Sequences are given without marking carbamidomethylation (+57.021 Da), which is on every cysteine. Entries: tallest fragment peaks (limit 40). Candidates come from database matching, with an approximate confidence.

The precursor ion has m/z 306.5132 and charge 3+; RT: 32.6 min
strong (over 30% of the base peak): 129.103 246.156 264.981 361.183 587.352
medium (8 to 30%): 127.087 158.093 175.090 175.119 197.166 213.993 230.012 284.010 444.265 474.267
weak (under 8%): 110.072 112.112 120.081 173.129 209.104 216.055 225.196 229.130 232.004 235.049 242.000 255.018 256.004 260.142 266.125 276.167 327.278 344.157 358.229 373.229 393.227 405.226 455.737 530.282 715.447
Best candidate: AMKLLDAR (0.99)
Chemical formula: C39H72N12O11S
Theoretical neutral mass: 916.5164 Da
Intensity explained: 52%
Bond coverage: 6 of 7
Observed mass: 916.518 Da
Residues whose order the peaks leave open: A1-M2
Peak annotations: 158.09 = y1-NH3, 175.09 = a2, 175.12 = y1, 229.13 = y2-NH3, 246.16 = y2, 260.14 = internal MK, 344.16 = y3-NH3, 358.23 = y6 2+, 361.18 = y3, 373.23 = internal MKL, 444.27 = b4, 474.27 = y4, 587.35 = y5, 715.45 = y6

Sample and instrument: The analysed material came from Homo sapiens. enzyme=trypsin. Fragmentation technique: HCD.